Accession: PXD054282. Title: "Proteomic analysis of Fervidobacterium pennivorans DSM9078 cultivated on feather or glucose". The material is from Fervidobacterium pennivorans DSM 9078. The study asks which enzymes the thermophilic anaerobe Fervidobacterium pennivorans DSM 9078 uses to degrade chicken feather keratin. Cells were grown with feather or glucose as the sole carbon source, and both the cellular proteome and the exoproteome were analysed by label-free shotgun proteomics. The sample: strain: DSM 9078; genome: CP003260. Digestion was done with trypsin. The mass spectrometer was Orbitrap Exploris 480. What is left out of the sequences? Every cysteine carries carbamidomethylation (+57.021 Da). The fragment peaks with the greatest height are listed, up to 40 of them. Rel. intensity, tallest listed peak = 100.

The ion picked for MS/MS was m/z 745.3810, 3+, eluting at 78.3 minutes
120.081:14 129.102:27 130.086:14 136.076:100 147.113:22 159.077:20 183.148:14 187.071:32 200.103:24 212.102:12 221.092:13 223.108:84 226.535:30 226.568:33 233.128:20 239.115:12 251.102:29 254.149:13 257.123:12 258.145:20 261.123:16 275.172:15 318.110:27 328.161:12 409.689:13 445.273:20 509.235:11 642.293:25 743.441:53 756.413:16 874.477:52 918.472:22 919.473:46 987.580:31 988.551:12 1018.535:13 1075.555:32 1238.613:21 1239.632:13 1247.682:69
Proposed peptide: GEMAATVAQQPYLMGQLAVQK
ID confidence: 90%
Other candidates: none close
Modifications: none
Precursor error: -1.0 ppm
Share of listed intensity explained: 54%
Backbone bonds with an ion: 8 of 20
Organism: Fervidobacterium pennivorans
Measured neutral mass: 2233.121 Da
Order not shown by the fragments: G1-E2, A4-Q10, P11-L13, G15-L17, A18-V19
Assignments: 147.11 y1, 275.17 y2, 445.27 y4, 743.44 y7, 874.48 y8, 1247.68 y11, 187.07 b2, 318.11 b3, 129.10 y1-18, 130.09 y1-17, 258.15 y2-17, 642.29 b7-18, 159.08 a2, 200.10 internal AQ, 233.13 internal PY-28, 257.12 internal QQ, 261.12 internal PY, 328.16 internal AQQ, 136.08 imm(Y)